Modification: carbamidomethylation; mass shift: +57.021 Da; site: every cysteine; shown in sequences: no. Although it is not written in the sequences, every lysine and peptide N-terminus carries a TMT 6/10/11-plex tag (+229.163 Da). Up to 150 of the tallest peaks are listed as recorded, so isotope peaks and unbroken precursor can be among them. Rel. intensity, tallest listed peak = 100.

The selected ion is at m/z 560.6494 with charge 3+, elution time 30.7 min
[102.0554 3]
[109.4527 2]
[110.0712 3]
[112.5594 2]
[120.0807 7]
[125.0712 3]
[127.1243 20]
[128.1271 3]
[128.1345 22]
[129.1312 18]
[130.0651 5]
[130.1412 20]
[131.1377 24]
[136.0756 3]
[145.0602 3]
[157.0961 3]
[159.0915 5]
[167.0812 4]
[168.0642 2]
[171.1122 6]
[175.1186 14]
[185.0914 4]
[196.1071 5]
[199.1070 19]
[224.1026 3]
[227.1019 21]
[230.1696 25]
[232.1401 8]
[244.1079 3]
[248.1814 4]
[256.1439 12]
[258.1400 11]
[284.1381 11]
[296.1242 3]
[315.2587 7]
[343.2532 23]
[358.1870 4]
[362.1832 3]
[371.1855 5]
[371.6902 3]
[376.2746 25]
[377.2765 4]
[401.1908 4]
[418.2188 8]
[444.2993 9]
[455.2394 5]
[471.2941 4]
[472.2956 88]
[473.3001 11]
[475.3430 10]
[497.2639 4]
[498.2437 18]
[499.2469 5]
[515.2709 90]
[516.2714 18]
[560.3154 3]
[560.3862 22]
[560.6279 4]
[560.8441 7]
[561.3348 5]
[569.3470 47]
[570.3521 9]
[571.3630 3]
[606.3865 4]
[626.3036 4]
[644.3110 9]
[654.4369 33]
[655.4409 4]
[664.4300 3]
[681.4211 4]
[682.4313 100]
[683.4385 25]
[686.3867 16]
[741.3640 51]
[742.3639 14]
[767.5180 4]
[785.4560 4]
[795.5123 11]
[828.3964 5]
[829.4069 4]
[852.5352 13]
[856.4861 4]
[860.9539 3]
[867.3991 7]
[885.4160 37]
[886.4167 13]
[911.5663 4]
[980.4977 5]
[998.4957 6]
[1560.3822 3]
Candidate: LEPLLGSPEPWGR
Chance of being right: 99%
Mods: only the fixed ones
Precursor error: +1.1 ppm
Cleavages seen: 12 of 12
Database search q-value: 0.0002
Protein's organism: Gallus gallus
Precursor neutral mass: 1678.926 Da
Residues whose order the peaks leave open: none
Fragment assignments:
* 102.0554 = imm(E)
* 127.1243 = tag reporter
* 128.1271 = tag reporter
* 128.1345 = tag reporter
* 129.1312 = tag reporter
* 130.1412 = tag reporter
* 131.1377 = tag reporter
* 145.0602 = internal-GS
* 157.0961 = internal-SP-CO
* 159.0915 = imm(W)
* 167.0812 = internal-SP-H2O
* 171.1122 = internal-LG
* 175.1186 = y1
* 185.0914 = internal-SP
* 199.1070 = internal-EP-CO
* 227.1019 = internal-EP
* 230.1696 = tag ion
* 232.1401 = y2
* 244.1079 = internal-WG
* 256.1439 = internal-PW-CO
* 258.1400 = y4++
* 284.1381 = internal-PW
* 315.2587 = a1
* 343.2532 = b1
* 362.1832 = y6-H2O++
* 371.1855 = y6++
* 371.6902 = y6++ isotope
* 401.1908 = y3-NH3
* 418.2188 = y3
* 444.2993 = a2
* 472.2956 = b2
* 473.3001 = b2 isotope
* 498.2437 = y4-NH3
* 499.2469 = y4-NH3 isotope
* 515.2709 = y4
* 516.2714 = y4 isotope
* 569.3470 = b3
* 570.3521 = b3 isotope
* 626.3036 = y5-H2O
* 644.3110 = y5
* 654.4369 = a4
* 655.4409 = a4 isotope
* 682.4313 = b4
* 683.4385 = b4 isotope
* 741.3640 = y6
* 742.3639 = y6 isotope
* 767.5180 = a5
* 795.5123 = b5
* 828.3964 = y7
* 829.4069 = y7 isotope
* 852.5352 = b6
* 867.3991 = y8-H2O
* 885.4160 = y8
* 886.4167 = y8 isotope
* 980.4977 = y9-H2O
* 998.4957 = y9

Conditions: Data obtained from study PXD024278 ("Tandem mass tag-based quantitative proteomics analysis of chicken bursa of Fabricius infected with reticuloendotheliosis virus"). Sample from Gallus gallus. Experimental condition: strain: specific-pathogen-free chicken; material: bursa of Fabricius; fraction: 5. The protein sample was treated with trypsin for digestion. Instrument used: Q Exactive Plus. Fragmentation used: HCD.